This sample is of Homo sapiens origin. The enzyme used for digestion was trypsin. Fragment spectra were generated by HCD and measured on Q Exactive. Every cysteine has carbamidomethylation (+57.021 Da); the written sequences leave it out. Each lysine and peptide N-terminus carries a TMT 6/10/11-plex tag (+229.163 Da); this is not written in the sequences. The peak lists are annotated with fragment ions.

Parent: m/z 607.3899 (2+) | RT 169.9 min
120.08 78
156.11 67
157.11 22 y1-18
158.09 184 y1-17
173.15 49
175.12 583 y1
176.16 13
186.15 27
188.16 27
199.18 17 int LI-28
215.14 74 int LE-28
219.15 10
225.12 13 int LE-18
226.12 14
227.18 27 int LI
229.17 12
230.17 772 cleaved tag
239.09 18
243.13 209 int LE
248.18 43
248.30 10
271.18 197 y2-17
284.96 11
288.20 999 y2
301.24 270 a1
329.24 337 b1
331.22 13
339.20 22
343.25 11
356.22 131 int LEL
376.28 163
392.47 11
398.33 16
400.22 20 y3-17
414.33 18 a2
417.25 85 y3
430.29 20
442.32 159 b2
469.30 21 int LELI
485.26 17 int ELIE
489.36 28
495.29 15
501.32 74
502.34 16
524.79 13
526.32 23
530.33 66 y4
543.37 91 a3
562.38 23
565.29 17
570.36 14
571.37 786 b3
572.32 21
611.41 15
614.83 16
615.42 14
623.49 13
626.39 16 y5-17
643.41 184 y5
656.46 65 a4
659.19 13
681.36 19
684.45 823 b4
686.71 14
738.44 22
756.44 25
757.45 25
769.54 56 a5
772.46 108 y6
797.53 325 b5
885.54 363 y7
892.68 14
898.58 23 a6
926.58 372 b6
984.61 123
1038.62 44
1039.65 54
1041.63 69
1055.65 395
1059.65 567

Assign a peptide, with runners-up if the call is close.
VLELIELR (confidence 99%)

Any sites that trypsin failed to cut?
It has none.